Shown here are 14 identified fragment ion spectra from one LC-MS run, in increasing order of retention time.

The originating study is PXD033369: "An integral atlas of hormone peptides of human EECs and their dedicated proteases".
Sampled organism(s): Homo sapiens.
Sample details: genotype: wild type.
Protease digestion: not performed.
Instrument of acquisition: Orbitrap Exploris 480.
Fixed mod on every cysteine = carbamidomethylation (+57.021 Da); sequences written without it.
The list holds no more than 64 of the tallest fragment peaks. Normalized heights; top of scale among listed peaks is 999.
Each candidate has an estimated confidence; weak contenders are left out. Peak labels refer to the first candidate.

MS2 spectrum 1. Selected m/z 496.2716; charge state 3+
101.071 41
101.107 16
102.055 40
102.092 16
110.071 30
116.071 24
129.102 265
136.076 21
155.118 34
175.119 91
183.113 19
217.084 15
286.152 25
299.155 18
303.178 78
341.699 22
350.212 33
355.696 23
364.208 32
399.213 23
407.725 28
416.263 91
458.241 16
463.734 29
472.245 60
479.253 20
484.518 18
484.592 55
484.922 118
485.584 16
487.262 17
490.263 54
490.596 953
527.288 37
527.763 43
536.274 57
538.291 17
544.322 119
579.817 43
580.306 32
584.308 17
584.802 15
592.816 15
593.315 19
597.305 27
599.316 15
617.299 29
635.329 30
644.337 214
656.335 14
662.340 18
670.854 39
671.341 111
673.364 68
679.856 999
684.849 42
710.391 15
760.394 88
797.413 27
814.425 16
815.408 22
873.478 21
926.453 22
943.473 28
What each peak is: 175.119 = y1; 303.178 = y2; 416.263 = y3; 544.322 = y4; 673.364 = y5; 760.394 = y6; 873.478 = y7; 579.817 = y9^2+; 644.337 = y10^2+; 679.856 = y11^2+; 364.208 = b6^2+; 407.725 = b7^2+; 943.473 = b8; 472.245 = b8^2+; 536.274 = b9^2+; 592.816 = b10^2+; 286.152 = y2-NH3; 527.288 = y4-NH3; 656.335 = y5-NH3; 635.329 = y10-H2O^2+; 670.854 = y11-H2O^2+; 671.341 = y11-NH3^2+; 183.113 = b2-NH3; 597.305 = b5-NH3; 299.155 = b5-NH3^2+; 710.391 = b6-NH3; 355.696 = b6-NH3^2+; 797.413 = b7-NH3; 399.213 = b7-NH3^2+; 926.453 = b8-NH3; 463.734 = b8-NH3^2+; 527.763 = b9-NH3^2+; 584.308 = b10-NH3^2+; 101.107 = a1; 490.263 = precursor-H2O^3+; 490.596 = precursor-NH3^3+; 217.084 = SE internal; 101.071 = imm(Q); 102.055 = imm(E); 593.315 = b10^2+ isotope
Best hit: KAERELSEQIQR
Posterior probability: 99%
Competing matches: none found
Calculated mass: 1485.7900 Da; Backbone bonds with an ion: 10 of 11

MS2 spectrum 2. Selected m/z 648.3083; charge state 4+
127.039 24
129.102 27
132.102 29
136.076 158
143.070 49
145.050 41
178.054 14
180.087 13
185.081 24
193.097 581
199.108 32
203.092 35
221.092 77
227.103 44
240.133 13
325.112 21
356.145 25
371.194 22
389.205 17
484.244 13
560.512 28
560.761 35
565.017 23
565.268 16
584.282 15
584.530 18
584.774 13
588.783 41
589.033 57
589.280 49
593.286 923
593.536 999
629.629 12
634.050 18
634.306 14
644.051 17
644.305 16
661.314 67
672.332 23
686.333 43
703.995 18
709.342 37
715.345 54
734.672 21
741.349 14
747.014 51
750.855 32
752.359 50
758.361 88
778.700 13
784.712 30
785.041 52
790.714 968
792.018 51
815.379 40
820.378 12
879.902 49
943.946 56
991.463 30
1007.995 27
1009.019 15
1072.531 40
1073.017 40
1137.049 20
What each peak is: 132.102 = y1; 389.205 = y3; 686.333 = y12^2+; 750.855 = y13^2+; 815.379 = y14^2+; 879.902 = y15^2+; 943.946 = y16^2+; 629.629 = y16^3+; 1007.995 = y17^2+; 672.332 = y17^3+; 1072.531 = y18^2+; 715.345 = y18^3+; 1137.049 = y19^2+; 758.361 = y19^3+; 790.714 = y20^3+; 593.286 = y20^4+; 634.050 = y21^4+; 221.092 = b2; 734.672 = b19^3+; 820.378 = b21^3+; 371.194 = y3-H2O; 193.097 = a2; 644.051 = precursor-NH3^4+; 199.108 = PE-CO internal; 227.103 = PE internal; 356.145 = PEE internal; 484.244 = PEEK internal; 136.076 = imm(Y); 593.536 = y20^4+ isotope; 634.306 = y21^4+ isotope; 644.305 = precursor-NH3^4+ isotope
Best hit: GYPEEKKEEEGSANRRPEDQEL
Posterior probability: 99%
Competing matches: none found
Calculated mass: 2589.1943 Da; Backbone bonds with an ion: 12 of 21

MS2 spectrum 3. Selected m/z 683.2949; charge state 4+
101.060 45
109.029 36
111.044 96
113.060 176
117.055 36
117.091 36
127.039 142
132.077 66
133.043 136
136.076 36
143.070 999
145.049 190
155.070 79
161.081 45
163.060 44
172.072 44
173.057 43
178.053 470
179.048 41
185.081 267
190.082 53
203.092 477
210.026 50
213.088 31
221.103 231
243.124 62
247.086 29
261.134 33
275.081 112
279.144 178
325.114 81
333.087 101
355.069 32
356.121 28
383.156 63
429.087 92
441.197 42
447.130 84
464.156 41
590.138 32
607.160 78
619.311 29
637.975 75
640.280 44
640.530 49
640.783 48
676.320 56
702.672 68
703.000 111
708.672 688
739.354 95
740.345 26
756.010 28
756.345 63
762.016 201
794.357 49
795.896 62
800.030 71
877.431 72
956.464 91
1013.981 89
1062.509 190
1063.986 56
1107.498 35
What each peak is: 179.048 = y1; 1107.498 = y9; 739.354 = y12^2+; 795.896 = y13^2+; 877.431 = y14^2+; 956.464 = y16^2+; 637.975 = y16^3+; 1013.981 = y17^2+; 676.320 = y17^3+; 1062.509 = y18^2+; 708.672 = y18^3+; 762.016 = y19^3+; 800.030 = y20^3+; 640.280 = y21^4+; 173.057 = b2; 333.087 = b3; 447.130 = b4; 607.160 = b5; 590.138 = b5-NH3; 133.043 = imm(C(cam)); 136.076 = imm(Y); 640.530 = y21^4+ isotope; 640.783 = y21^4+ 2nd isotope
Best hit: DGCNCPDGTYLNQKGECVRKAQC
Posterior probability: 99%
Competing matches: none found
Calculated mass: 2729.1414 Da; Backbone bonds with an ion: 11 of 22

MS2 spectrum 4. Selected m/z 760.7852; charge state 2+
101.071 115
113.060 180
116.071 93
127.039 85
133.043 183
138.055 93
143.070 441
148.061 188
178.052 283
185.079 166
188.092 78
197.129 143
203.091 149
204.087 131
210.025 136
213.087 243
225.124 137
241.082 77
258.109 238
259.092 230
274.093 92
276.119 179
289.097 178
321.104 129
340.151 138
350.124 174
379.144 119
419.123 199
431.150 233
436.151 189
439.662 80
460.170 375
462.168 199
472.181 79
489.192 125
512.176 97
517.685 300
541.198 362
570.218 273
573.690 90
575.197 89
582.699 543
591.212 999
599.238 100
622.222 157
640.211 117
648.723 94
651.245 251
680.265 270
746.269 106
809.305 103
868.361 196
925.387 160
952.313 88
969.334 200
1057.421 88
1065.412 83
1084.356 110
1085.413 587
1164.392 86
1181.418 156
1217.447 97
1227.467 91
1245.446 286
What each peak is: 148.061 = y1; 276.119 = y2; 436.151 = y3; 809.305 = y6; 969.334 = y7; 1084.356 = y8; 1181.418 = y9; 591.212 = y9^2+; 648.723 = y10^2+; 225.124 = b2; 340.151 = b3; 868.361 = b7; 925.387 = b8; 1085.413 = b9; 1245.446 = b10; 258.109 = y2-H2O; 259.092 = y2-NH3; 419.123 = y3-NH3; 952.313 = y7-NH3; 1164.392 = y9-NH3; 582.699 = y9-NH3^2+; 640.211 = y10-NH3^2+; 197.129 = a2; 1057.421 = a9; 1217.447 = a10; 213.087 = DP internal; 289.097 = CQ internal; 746.269 = PDCRGC internal; 101.071 = imm(Q); 133.043 = imm(C(cam))
Best hit: [-17.0265]-QLDPDCRGCCQE
Posterior probability: 99%
Competing matches: none found
Calculated mass: 1519.5490 Da; Backbone bonds with an ion: 10 of 11

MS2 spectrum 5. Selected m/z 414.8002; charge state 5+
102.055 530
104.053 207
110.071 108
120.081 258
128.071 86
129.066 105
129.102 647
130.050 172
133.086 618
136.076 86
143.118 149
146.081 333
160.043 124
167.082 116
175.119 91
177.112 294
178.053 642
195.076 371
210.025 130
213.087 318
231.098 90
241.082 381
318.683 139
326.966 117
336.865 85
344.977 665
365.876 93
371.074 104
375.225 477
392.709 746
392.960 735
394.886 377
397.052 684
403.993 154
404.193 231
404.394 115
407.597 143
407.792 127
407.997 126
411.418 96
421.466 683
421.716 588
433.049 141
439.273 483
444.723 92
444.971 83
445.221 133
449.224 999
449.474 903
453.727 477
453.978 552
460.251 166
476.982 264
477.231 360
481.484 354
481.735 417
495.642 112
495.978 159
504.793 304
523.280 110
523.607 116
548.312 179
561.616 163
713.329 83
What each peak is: 175.119 = y1; 318.683 = y5^2+; 375.225 = y6^2+; 439.273 = y7^2+; 504.793 = y8^2+; 336.865 = y8^3+; 548.312 = y9^2+; 365.876 = y9^3+; 394.886 = y10^3+; 523.280 = y13^3+; 561.616 = y14^3+; 241.082 = b2-H2O; 102.055 = a1; 231.098 = a2; 104.053 = imm(M); 120.081 = imm(F)
Best hit: EEEDNRDSSMKLSFRAR
Posterior probability: 99%
Competing matches: none found
Calculated mass: 2068.9596 Da; Backbone bonds with an ion: 9 of 16

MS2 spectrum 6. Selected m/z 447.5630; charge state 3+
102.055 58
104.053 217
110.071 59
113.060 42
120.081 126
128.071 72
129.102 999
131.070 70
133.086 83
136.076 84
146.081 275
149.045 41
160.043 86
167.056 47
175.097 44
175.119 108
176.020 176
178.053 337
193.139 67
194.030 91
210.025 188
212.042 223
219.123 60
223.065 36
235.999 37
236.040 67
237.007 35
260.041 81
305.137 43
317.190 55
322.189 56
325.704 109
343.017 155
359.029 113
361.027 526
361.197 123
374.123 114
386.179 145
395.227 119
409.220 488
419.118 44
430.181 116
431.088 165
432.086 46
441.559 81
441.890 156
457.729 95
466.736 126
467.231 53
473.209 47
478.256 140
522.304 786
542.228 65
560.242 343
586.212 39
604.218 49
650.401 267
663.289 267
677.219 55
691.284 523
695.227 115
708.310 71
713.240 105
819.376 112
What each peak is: 175.119 = y1; 322.189 = y2; 409.220 = y3; 522.304 = y4; 650.401 = y5; 325.704 = y5^2+; 478.256 = y8^2+; 386.179 = b3; 473.209 = b4; 560.242 = b5; 691.284 = b6; 819.376 = b7; 466.736 = b8^2+; 317.190 = y5-NH3^2+; 542.228 = b5-H2O; 457.729 = b8-H2O^2+; 663.289 = a6; 441.559 = precursor-H2O^3+; 441.890 = precursor-NH3^3+; 104.053 = imm(M); 120.081 = imm(F)
Best hit: NRDSSMKLSFR
Posterior probability: 99%
Competing matches: none found
Calculated mass: 1339.6667 Da; Backbone bonds with an ion: 8 of 10

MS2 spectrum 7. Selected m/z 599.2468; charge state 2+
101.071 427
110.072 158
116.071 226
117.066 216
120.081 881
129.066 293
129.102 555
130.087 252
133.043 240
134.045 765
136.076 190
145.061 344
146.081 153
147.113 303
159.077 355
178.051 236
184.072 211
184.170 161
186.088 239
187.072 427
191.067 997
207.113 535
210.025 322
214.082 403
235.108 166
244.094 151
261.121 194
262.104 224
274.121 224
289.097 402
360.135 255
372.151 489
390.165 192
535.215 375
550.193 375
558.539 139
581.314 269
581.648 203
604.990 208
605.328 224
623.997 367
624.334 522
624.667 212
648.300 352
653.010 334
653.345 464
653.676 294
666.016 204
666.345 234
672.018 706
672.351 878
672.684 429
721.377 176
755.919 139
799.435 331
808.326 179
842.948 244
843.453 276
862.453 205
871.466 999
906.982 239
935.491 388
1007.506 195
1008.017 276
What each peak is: 134.045 = y1; 191.067 = y2; 262.104 = y3; 390.165 = y4; 550.193 = y5; 187.072 = b2; 244.094 = b3; 372.151 = b4; 535.215 = b5; 648.300 = b6; 808.326 = b7; 159.077 = a2; 360.135 = CQA internal; 101.071 = imm(Q); 133.043 = imm(C(cam)); 136.076 = imm(Y)
Best hit: DAGQYLCQAGD
Posterior probability: 99%
Competing matches: none found
Calculated mass: 1196.4768 Da; Backbone bonds with an ion: 9 of 10

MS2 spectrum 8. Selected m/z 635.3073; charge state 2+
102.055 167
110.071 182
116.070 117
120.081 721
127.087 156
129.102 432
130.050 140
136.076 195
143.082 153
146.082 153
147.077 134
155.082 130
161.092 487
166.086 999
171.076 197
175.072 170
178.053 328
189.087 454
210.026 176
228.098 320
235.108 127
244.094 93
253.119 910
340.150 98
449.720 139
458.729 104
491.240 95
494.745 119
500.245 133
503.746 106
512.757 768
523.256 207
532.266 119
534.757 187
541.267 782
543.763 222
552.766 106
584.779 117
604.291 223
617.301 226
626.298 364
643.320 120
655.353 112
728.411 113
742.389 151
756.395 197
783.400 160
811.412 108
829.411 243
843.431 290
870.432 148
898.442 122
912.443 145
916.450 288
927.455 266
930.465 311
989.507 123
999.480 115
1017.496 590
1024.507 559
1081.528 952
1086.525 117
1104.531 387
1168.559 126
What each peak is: 166.086 = y1; 253.119 = y2; 340.150 = y3; 783.400 = y7; 870.432 = y8; 927.455 = y9; 1024.507 = y10; 512.757 = y10^2+; 1081.528 = y11; 541.267 = y11^2+; 1168.559 = y12; 584.779 = y12^2+; 189.087 = b2; 643.320 = b7; 756.395 = b8; 843.431 = b9; 930.465 = b10; 1017.496 = b11; 1104.531 = b12; 552.766 = b12^2+; 235.108 = y2-H2O; 503.746 = y10-H2O^2+; 532.266 = y11-H2O^2+; 171.076 = b2-H2O; 228.098 = b3-H2O; 999.480 = b11-H2O; 500.245 = b11-H2O^2+; 1086.525 = b12-H2O; 543.763 = b12-H2O^2+; 161.092 = a2; 989.507 = a11; 626.298 = precursor-H2O^2+; 127.087 = GP-CO internal; 147.077 = SS-CO internal; 155.082 = GP internal; 175.072 = SS internal; 120.081 = imm(F)
Best hit: TSGPGSRISSSSF
Posterior probability: 99%
Competing matches: none found
Calculated mass: 1268.5997 Da; Backbone bonds with an ion: 12 of 12

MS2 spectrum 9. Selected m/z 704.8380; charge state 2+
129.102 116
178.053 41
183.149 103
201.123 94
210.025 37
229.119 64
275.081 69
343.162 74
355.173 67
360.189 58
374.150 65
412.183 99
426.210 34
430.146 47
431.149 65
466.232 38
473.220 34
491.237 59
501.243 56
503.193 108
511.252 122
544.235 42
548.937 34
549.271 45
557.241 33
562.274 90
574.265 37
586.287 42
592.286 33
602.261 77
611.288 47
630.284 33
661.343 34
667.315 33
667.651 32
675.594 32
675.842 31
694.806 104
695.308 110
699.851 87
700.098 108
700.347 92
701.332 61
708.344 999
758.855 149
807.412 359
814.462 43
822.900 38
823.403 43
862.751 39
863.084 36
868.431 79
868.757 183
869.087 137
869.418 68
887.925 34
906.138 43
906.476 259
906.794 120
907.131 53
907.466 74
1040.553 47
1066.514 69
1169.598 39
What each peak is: 355.173 = y3; 426.210 = y4; 611.288 = y6; 708.344 = y7; 807.412 = y8; 906.476 = y9; 1066.514 = y10; 229.119 = b2; 343.162 = b3; 503.193 = b4; 602.261 = b5; 701.332 = b6; 201.123 = a2; 574.265 = a5; 275.081 = NC internal; 374.150 = NCV internal; 473.220 = NCVV internal; 491.237 = PGQAH internal; 562.274 = PGQAHA internal
Best hit: DLNCVVPGQAHAQ
Posterior probability: 99%
Competing matches: none found
Calculated mass: 1407.6565 Da; Backbone bonds with an ion: 8 of 12

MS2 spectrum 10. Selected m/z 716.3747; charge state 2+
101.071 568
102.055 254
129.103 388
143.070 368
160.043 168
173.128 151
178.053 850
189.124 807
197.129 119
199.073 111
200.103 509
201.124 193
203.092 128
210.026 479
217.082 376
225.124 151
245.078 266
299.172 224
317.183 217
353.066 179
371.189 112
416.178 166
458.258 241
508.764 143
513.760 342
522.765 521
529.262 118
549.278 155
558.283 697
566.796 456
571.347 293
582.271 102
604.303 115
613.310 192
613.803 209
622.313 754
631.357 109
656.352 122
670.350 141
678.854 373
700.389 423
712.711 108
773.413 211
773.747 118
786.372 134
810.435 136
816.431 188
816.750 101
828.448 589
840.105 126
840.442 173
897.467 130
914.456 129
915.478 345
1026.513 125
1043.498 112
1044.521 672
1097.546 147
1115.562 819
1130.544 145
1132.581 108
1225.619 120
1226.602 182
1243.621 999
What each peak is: 189.124 = y2; 317.183 = y3; 201.124 = b2; 458.258 = b4; 571.347 = b5; 700.389 = b6; 828.448 = b7; 915.478 = b8; 1044.521 = b9; 522.765 = b9^2+; 1115.562 = b10; 558.283 = b10^2+; 1243.621 = b11; 622.313 = b11^2+; 678.854 = b12^2+; 299.172 = y3-H2O; 371.189 = y4-NH3; 810.435 = b7-H2O; 897.467 = b8-H2O; 1026.513 = b9-H2O; 513.760 = b9-H2O^2+; 1097.546 = b10-H2O; 549.278 = b10-H2O^2+; 1225.619 = b11-H2O; 1226.602 = b11-NH3; 613.310 = b11-H2O^2+; 613.803 = b11-NH3^2+; 173.128 = a2; 199.073 = SE-H2O internal; 200.103 = AQ internal; 217.082 = SE internal; 416.178 = QSEA internal; 101.071 = imm(Q); 102.055 = imm(E)
Best hit: LSEKLEQSEAQLG
Posterior probability: 99%
Competing matches: none found
Calculated mass: 1430.7253 Da; Backbone bonds with an ion: 10 of 12

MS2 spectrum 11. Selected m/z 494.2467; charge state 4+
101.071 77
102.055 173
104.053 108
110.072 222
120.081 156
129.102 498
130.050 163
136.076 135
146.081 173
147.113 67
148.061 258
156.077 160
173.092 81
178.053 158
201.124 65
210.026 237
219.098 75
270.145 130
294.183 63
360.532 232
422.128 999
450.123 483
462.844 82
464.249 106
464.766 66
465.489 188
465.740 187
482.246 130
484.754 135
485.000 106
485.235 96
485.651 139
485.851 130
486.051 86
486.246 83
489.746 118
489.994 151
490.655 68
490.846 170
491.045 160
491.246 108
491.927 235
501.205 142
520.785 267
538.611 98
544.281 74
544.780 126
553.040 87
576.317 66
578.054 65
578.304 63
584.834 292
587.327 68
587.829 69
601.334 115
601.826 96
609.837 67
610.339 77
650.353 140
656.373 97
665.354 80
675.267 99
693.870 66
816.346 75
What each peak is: 464.249 = y8^2+; 520.785 = y9^2+; 584.834 = y10^2+; 650.353 = y11^2+; 693.870 = y12^2+; 491.927 = y13^3+; 465.489 = y16^4+; 501.205 = b4; 675.267 = b6; 576.317 = y10-NH3^2+; 489.746 = precursor-H2O^4+; 489.994 = precursor-NH3^4+; 104.053 = imm(M); 120.081 = imm(F); 136.076 = imm(Y); 465.740 = y16^4+ isotope
Best hit: DNRDSSMKLSFRARAYG
Posterior probability: 90%
Competing matches: none found
Calculated mass: 1972.9537 Da; Backbone bonds with an ion: 7 of 16

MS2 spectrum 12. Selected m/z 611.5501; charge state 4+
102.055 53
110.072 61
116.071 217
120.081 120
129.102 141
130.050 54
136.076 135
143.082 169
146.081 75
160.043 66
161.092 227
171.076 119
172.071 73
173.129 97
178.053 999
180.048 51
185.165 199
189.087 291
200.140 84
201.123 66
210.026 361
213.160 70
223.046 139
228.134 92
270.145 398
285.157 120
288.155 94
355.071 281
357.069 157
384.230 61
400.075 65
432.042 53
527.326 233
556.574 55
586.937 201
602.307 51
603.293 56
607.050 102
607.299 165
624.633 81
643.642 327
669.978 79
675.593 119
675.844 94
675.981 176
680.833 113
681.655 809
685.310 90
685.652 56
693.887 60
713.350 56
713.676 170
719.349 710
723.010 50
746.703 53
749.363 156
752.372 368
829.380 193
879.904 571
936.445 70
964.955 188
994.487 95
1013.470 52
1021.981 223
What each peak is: 680.833 = y11^2+; 749.363 = y12^2+; 829.380 = y13^2+; 879.904 = y14^2+; 586.937 = y14^3+; 936.445 = y15^2+; 624.633 = y15^3+; 964.955 = y16^2+; 643.642 = y16^3+; 1021.981 = y17^2+; 681.655 = y17^3+; 719.349 = y18^3+; 752.372 = y19^3+; 189.087 = b2; 288.155 = b3; 171.076 = b2-H2O; 270.145 = b3-H2O; 1013.470 = b18-H2O^2+; 161.092 = a2; 607.050 = precursor-H2O^4+; 607.299 = precursor-NH3^4+; 172.071 = NG internal; 173.129 = TV-CO internal; 185.165 = VI-CO internal; 200.140 = IN-CO internal; 201.123 = TV internal; 213.160 = VI internal; 228.134 = IN internal; 285.157 = ING internal; 110.072 = imm(H)
Best hit: STVINGITCHCINGRLSCPQR
Posterior probability: 90%
Competing matches: none found
Calculated mass: 2442.1679 Da; Backbone bonds with an ion: 9 of 20

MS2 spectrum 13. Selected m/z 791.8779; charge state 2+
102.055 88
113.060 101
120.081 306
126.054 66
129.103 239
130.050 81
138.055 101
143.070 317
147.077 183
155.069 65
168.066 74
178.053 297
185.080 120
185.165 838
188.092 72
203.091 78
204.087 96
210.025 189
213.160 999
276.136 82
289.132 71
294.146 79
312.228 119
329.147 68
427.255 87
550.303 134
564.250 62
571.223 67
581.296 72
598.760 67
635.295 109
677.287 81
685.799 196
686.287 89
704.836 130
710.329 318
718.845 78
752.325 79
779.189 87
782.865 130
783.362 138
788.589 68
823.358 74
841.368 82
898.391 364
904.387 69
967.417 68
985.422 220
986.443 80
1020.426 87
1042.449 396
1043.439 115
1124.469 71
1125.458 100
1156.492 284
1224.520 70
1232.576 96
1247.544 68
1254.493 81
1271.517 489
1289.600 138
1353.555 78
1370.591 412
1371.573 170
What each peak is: 147.077 = y2; 294.146 = y3; 550.303 = y6; 710.329 = y7; 841.368 = y8; 898.391 = y9; 985.422 = y10; 1042.449 = y11; 1156.492 = y12; 1271.517 = y13; 1370.591 = y14; 685.799 = y14^2+; 213.160 = b2; 312.228 = b3; 427.255 = b4; 1232.576 = b12; 1289.600 = b13; 718.845 = b14^2+; 276.136 = y3-H2O; 967.417 = y10-H2O; 1254.493 = y13-NH3; 1353.555 = y14-NH3; 677.287 = y14-NH3^2+; 581.296 = b6-NH3; 185.165 = a2; 782.865 = precursor-H2O^2+; 783.362 = precursor-NH3^2+; 289.132 = CK internal; 329.147 = VDN internal; 120.081 = imm(F)
Best hit: LVVDNGSGMCKAGFAG
Posterior probability: 90%
Competing matches: none found
Calculated mass: 1581.7279 Da; Backbone bonds with an ion: 12 of 15

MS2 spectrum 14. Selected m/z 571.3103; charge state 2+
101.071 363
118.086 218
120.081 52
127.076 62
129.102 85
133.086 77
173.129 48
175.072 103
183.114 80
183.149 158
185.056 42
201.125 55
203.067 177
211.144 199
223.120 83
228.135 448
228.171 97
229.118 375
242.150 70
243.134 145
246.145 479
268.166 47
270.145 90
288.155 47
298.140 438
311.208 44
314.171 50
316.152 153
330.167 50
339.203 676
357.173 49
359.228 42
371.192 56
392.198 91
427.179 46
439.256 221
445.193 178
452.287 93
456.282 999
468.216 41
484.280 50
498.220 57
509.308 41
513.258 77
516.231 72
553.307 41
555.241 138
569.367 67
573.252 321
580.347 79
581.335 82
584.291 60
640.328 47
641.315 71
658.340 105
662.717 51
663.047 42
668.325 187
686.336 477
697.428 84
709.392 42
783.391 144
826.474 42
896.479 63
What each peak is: 118.086 = y1; 246.145 = y2; 359.228 = y3; 456.282 = y4; 569.367 = y5; 697.428 = y7; 826.474 = y8; 203.067 = b2; 316.152 = b3; 445.193 = b4; 516.231 = b5; 573.252 = b6; 686.336 = b7; 783.391 = b8; 896.479 = b9; 228.135 = y2-H2O; 229.118 = y2-NH3; 439.256 = y4-NH3; 185.056 = b2-H2O; 298.140 = b3-H2O; 427.179 = b4-H2O; 498.220 = b5-H2O; 555.241 = b6-H2O; 668.325 = b7-H2O; 175.072 = a2; 288.155 = a3; 658.340 = a7; 173.129 = SL-CO internal; 183.114 = SL-H2O internal; 183.149 = LP-CO internal; 201.125 = SL internal; 211.144 = LP internal; 242.150 = LQ internal; 243.134 = LE internal; 268.166 = GLP internal; 314.171 = LEA internal; 330.167 = SLE internal; 339.203 = PLQ internal; 371.192 = LEAG internal; 452.287 = LPLQ internal; 101.071 = imm(Q)
Best hit: DSLEAGLPLQV
Posterior probability: 99%
Competing matches: none found
Calculated mass: 1140.6027 Da; Backbone bonds with an ion: 9 of 10